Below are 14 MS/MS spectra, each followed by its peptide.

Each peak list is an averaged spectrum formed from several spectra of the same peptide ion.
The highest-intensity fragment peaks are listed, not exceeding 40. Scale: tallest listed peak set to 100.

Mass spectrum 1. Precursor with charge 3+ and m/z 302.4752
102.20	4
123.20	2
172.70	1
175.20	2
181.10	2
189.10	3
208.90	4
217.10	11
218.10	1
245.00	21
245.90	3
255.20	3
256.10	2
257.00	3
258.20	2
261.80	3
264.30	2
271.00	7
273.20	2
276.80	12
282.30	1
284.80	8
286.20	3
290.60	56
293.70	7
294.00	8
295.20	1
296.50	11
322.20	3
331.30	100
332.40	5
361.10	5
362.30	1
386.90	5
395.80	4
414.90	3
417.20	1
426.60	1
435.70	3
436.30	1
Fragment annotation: 217.10 is a2, 245.00 is b2, 296.50 is precursor-H2O+++, 331.30 is y5++, 361.10 is y2, 362.30 is y2 isotope, 395.80 is y6++
Proposed peptide: DEGDKWR (probable)
Modified residues: none
Residues whose order the peaks leave open: G3-K5, W6-R7

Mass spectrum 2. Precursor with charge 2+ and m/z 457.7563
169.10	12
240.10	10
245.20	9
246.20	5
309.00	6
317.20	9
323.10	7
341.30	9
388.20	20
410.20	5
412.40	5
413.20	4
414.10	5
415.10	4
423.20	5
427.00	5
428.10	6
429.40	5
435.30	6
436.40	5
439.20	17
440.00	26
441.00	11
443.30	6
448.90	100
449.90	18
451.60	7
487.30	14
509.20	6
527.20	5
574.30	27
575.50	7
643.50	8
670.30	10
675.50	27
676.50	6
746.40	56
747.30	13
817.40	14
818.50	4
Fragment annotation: 169.10 is b2, 240.10 is b3, 317.20 is y3, 323.10 is b4-H2O, 341.30 is b4, 388.20 is y4, 410.20 is b5-H2O, 428.10 is b5, 448.90 is precursor-H2O++, 487.30 is y5, 509.20 is b6-H2O, 527.20 is b6, 574.30 is y6, 675.50 is y7, 676.50 is y7 isotope, 746.40 is y8, 747.30 is y8 isotope, 817.40 is y9, 818.50 is y9 isotope
Proposed peptide: PAATSVAAAR (confident)
Modified residues: none
Residues whose order the peaks leave open: A8-R10

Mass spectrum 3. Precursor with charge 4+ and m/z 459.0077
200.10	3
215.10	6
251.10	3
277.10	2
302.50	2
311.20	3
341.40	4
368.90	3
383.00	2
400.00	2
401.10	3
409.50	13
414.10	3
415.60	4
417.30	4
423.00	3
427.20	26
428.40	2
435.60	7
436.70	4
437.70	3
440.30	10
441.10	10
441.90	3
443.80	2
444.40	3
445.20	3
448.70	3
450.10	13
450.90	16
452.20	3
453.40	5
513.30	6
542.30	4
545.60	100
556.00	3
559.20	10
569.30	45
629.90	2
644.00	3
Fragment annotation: 545.60 is y16+++, 569.30 is y17+++
Proposed peptide: GAAPPGQKGQANATRIPAK (probable)
Modified residues: none
Residues whose order the peaks leave open: G1-A2, P4-K19

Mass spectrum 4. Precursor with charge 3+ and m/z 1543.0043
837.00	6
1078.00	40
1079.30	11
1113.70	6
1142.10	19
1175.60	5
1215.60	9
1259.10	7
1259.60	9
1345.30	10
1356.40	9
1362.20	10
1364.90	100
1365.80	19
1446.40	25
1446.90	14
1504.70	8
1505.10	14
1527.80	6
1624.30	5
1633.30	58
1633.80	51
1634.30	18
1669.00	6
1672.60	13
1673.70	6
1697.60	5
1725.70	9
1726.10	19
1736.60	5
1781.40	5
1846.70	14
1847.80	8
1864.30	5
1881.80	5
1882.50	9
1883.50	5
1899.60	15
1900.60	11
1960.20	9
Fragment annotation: 837.00 is y15++, 1078.00 is y19++, 1113.70 is y20++, 1142.10 is y21++, 1175.60 is y10, 1215.60 is y22++, 1259.60 is y23++, 1345.30 is b13-NH3, 1356.40 is y37+++, 1362.20 is b13, 1364.90 is y25++, 1446.40 is y26++, 1504.70 is y41+++, 1527.80 is y27++, 1624.30 is y29-H2O++, 1633.30 is y29++, 1669.00 is y30++, 1672.60 is y15, 1673.70 is y15 isotope, 1697.60 is y31++, 1726.10 is y32++, 1736.60 is b16, 1846.70 is y34++, 1882.50 is b17-NH3, 1883.50 is b17-NH3 isotope, 1899.60 is b17, 1900.60 is b17 isotope
Proposed peptide: DGPMC(cam)MQDNQGGAPNYYPNSFGAPEQQPSALEHSIQYSGEVR (probable)
Modified residues: carbamidomethylation on C5
Residues whose order the peaks leave open: G2-C5, M6-D8, N9-Q10, P14-N15, P18-N19, P24-Q27, P28-E32, H33-R42

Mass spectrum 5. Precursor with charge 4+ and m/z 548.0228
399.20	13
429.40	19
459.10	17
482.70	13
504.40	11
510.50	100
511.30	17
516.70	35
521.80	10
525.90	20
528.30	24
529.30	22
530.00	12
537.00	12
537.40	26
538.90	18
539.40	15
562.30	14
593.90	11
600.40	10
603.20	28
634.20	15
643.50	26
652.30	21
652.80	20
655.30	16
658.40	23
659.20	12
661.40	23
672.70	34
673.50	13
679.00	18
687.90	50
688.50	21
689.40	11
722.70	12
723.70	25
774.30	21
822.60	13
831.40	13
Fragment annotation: 822.60 is b8
Proposed peptide: GPLLVQDVVFTDEMAHFDR (probable)
Modified residues: none
Residues whose order the peaks leave open: G1-V8, V9-R19

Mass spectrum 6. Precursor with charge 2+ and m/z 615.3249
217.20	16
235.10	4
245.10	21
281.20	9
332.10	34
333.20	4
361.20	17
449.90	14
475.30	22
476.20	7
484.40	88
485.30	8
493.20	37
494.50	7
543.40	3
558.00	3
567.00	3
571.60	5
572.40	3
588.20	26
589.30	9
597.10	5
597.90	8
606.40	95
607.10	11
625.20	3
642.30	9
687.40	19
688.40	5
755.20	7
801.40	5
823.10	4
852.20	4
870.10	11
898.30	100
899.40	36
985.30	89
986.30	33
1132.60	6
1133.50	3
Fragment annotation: 217.20 is a2, 245.10 is b2, 332.10 is b3, 361.20 is y2, 449.90 is y7++, 475.30 is y3, 476.20 is y3 isotope, 484.40 is y8-H2O++, 493.20 is y8++, 543.40 is b5, 567.00 is y9++, 588.20 is y4, 589.30 is y4 isotope, 606.40 is precursor-H2O++, 607.10 is precursor-NH3++, 625.20 is b6-NH3, 642.30 is b6, 687.40 is y5, 688.40 is y5 isotope, 755.20 is b7, 801.40 is y6, 898.30 is y7, 899.40 is y7 isotope, 985.30 is y8, 986.30 is y8 isotope, 1132.60 is y9, 1133.50 is y9 isotope
Proposed peptide: PFSPNVLNWR (confident)
Modified residues: none
Residues whose order the peaks leave open: W9-R10

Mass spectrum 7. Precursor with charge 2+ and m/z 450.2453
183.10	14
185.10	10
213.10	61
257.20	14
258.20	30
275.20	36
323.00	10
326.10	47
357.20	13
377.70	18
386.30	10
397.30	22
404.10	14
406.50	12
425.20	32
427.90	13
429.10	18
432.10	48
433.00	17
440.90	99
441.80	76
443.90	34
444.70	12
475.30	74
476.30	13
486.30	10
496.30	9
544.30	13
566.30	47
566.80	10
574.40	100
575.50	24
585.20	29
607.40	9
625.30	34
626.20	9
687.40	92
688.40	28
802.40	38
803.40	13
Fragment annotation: 185.10 is a2, 213.10 is b2, 257.20 is y2-H2O, 258.20 is y2-NH3, 275.20 is y2, 326.10 is b3, 404.10 is y3, 425.20 is b4, 440.90 is precursor-H2O++, 475.30 is y4, 476.30 is y4 isotope, 496.30 is b5, 574.40 is y5, 575.50 is y5 isotope, 625.30 is b6, 626.20 is b6 isotope, 687.40 is y6, 688.40 is y6 isotope, 802.40 is y7, 803.40 is y7 isotope
Proposed peptide: PDIVAEQK (confident)
Modified residues: none
Residues whose order the peaks leave open: Q7-K8

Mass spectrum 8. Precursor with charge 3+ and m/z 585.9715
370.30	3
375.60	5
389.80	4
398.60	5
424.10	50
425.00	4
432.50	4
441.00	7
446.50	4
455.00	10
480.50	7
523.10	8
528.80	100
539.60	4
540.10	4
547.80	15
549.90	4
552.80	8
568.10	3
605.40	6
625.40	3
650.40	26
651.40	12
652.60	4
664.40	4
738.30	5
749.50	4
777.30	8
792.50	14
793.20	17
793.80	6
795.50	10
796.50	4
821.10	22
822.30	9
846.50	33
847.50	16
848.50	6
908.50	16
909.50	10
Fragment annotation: 455.00 is b8++, 549.90 is y9++, 552.80 is b10++, 795.50 is b7, 796.50 is b7 isotope, 908.50 is b8, 909.50 is b8 isotope
Proposed peptide: LGPNYLHIPVNCPYR (probable)
Modified residues: none
Residues whose order the peaks leave open: L1-L6, P9-V10, N11-R15

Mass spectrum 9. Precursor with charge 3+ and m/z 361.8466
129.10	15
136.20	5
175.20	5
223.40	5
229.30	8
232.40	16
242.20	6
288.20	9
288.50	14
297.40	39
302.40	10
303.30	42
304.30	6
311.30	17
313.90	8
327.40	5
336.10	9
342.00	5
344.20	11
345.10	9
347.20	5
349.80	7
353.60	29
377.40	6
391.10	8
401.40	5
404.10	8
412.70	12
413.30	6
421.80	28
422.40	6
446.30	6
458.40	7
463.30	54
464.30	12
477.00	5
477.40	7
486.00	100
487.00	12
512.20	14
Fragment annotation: 136.20 is imm Y, 175.20 is y1, 232.40 is y3++, 242.20 is b2, 302.40 is b5-H2O++, 303.30 is y2, 311.30 is b5++, 391.10 is b6++, 421.80 is y6++, 458.40 is b4, 463.30 is y3, 464.30 is y3 isotope, 486.00 is y7++
Proposed peptide: LKESYC(cam)QR (confident)
Modified residues: carbamidomethylation on C6
Residues whose order the peaks leave open: E3-S4

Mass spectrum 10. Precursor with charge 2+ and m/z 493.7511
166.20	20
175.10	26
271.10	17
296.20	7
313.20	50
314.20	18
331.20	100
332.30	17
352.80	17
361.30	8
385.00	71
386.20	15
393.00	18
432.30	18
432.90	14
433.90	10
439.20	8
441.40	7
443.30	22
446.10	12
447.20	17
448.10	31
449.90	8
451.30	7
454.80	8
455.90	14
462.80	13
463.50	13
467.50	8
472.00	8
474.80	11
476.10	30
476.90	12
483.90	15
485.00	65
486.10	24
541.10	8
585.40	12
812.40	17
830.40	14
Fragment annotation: 175.10 is y1, 313.20 is y2-H2O, 331.20 is y2, 385.00 is b3, 441.40 is y7-H2O++, 485.00 is precursor-H2O++, 812.40 is b7
Proposed peptide: SC(cam)HTGLRR (confident)
Modified residues: carbamidomethylation on C2
Residues whose order the peaks leave open: S1-H3, T4-L6

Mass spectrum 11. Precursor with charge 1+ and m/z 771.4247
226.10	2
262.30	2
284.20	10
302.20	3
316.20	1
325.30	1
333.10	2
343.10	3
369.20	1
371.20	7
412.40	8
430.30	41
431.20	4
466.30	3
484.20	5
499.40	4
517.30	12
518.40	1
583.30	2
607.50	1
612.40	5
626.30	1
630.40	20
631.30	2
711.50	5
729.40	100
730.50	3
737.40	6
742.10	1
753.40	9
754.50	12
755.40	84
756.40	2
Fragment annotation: 412.40 is y4-H2O, 430.30 is y4, 431.20 is y4 isotope, 517.30 is y5, 518.40 is y5 isotope, 630.40 is y6, 631.30 is y6 isotope, 753.40 is precursor-H2O, 754.50 is precursor-NH3
Proposed peptide: (ac)-VLSPADK (confident)
Modified residues: acetylation on the N-terminus
Residues whose order the peaks leave open: P4-K7

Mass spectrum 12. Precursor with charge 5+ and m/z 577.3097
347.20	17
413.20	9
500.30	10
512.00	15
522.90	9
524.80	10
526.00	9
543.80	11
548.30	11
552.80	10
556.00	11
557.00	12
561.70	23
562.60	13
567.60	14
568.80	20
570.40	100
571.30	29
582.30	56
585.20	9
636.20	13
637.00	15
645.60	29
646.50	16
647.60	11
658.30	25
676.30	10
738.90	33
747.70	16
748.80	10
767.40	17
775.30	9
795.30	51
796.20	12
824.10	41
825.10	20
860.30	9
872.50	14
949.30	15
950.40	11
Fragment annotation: 347.20 is y3, 548.30 is b5, 570.40 is b10++, 582.30 is y17+++, 645.60 is y11++ or b19+++, 658.30 is y6, 738.90 is y13++ or b15-H2O++, 747.70 is b15++, 767.40 is y14++, 775.30 is b7, 795.30 is y15++, 824.10 is y16++, 860.30 is y24+++, 872.50 is y17++, 949.30 is y8, 950.40 is y8 isotope
Proposed peptide: C(cam)GSKDNIKHVPGGGSVQIVYKPVDLSK (confident)
Modified residues: carbamidomethylation on C1
Residues whose order the peaks leave open: C1-S3, K4-D5, N6-I7, K8-V10, G14-S15, V16-V19, Y20-K21, P22-D24, L25-K27

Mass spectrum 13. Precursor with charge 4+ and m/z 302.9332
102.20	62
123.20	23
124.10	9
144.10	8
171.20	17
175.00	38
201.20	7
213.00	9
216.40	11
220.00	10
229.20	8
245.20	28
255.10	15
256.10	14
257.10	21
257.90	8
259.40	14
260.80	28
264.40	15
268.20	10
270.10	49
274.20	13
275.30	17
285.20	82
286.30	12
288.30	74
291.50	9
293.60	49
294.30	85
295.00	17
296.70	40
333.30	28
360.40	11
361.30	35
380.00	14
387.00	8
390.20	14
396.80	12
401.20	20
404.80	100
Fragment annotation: 175.00 is y1, 201.20 is y3++, 270.10 is y2-H2O or b8+++, 288.30 is y2, 293.60 is y5++, 361.30 is b7++, 401.20 is y3, 404.80 is b8++
Proposed peptide: KVASHTPSLLR (confident)
Modified residues: none
Residues whose order the peaks leave open: K1-T6

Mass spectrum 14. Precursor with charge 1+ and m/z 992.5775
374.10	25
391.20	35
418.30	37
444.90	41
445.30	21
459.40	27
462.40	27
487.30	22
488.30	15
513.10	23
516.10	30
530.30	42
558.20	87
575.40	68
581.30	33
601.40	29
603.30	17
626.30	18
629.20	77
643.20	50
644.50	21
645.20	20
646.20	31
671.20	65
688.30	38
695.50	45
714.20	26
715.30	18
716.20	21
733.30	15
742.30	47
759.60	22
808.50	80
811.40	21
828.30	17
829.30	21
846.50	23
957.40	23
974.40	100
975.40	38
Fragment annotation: 418.30 is y4, 575.40 is b5, 581.30 is y5, 688.30 is b6, 695.50 is y6, 759.60 is b7, 808.50 is y7, 828.30 is b8-H2O, 846.50 is b8
Proposed peptide: AILNYIASK (confident)
Modified residues: none
Residues whose order the peaks leave open: A1-I2

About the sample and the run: Organism: Homo sapiens. Tandem mass spectra were obtained by CID. Low-resolution MS/MS; allow 0.5 m/z on fragment masses.